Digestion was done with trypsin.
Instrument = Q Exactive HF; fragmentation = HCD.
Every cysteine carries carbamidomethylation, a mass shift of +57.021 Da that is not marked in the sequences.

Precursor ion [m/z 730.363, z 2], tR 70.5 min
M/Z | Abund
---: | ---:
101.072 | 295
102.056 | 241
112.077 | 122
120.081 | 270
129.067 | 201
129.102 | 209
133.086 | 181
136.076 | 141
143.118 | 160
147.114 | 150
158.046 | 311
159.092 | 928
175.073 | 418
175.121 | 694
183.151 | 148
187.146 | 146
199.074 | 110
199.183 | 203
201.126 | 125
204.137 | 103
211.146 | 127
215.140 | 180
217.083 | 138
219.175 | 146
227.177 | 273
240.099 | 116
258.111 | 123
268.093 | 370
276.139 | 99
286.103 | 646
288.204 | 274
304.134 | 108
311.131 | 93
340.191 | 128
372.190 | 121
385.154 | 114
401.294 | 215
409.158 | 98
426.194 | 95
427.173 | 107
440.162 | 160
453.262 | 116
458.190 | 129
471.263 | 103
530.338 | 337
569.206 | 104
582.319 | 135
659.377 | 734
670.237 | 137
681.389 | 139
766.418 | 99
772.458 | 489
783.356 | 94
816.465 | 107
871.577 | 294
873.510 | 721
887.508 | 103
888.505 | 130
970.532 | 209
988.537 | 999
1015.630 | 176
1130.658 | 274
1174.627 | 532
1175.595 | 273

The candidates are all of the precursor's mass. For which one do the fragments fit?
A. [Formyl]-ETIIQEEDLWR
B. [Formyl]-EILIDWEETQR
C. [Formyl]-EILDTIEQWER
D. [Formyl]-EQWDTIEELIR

[Formyl]-EQWDTIEELIR, labeled D. Count the b and y ions that match: 2 for A, 2 for B, 2 for C and 11 for D.

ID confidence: very likely
Annotated peaks:
m/z 175.121: y1+
m/z 288.204: y2+
m/z 401.294: y3+
m/z 530.338: y4+
m/z 659.377: y5+
m/z 772.458: y6+
m/z 873.510: y7+
m/z 988.537: y8+
m/z 1174.627: y9+
m/z 158.046: b1+
m/z 286.103: b2+
m/z 970.532: y8-H2O+
m/z 268.093: b2-H2O+
m/z 569.206: b4-H2O+
m/z 670.237: b5-H2O+
m/z 258.111: a2+
m/z 187.146: int(TI-CO)
m/z 199.074: int(DT-H2O)
m/z 199.183: int(LI-CO)
m/z 215.140: int(TI)
m/z 217.083: int(DT)
m/z 227.177: int(LI)
m/z 101.072: immonium Q
m/z 102.056: immonium E
m/z 159.092: immonium W